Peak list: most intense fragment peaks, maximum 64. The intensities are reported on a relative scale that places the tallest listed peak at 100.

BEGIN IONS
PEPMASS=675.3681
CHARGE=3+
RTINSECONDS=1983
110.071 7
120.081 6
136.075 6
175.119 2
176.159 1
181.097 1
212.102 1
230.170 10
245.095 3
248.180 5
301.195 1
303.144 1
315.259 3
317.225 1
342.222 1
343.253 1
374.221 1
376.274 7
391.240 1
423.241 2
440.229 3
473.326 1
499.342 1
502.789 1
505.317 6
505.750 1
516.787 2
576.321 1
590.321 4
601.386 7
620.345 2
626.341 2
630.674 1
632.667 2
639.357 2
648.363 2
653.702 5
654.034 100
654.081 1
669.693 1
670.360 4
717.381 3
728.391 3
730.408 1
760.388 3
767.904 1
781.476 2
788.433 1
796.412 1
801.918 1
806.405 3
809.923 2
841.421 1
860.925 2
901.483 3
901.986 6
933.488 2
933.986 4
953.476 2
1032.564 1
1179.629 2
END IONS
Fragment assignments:
F immonium: 120.08
tag ion: 230.17
a(1): 315.26
b(1): 343.25
b(4)++: 374.22
y(1): 376.27
y(2): 505.32
y(3): 620.35
prec-CH4SO+++: 654.03
prec-NH3+++: 669.69
y(10)++: 717.38
b(4)-NH3: 730.41
b(11)++: 760.39
y(11)++: 767.90
y(5): 806.41
y(12)++: 841.42
y(6): 953.48
Assignment: [TMT6plex]-LM[Oxidation]TRPNLFGEDEK[TMT6plex]
Conf.: 0.99
Molecular formula: C83[13C]8H148N20[15N]2O27S | Explained intensity: 59% | Cleavages seen: 9 of 12 | Protein's organism: Oceanidesulfovibrio marinus | Precursor neutral mass: 2023.082 Da | Order taken from the database: P5-L7, G9-E10

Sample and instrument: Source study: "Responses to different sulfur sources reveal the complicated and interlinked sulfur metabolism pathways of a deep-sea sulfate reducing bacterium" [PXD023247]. Sample: Oceanidesulfovibrio marinus. Recorded for this sample: run type: fraction series; strain: CS1; material: cells. The peptides come from proteins digested with trypsin. The peptide ions were fragmented by HCD; the mass spectrometer was Q Exactive Plus.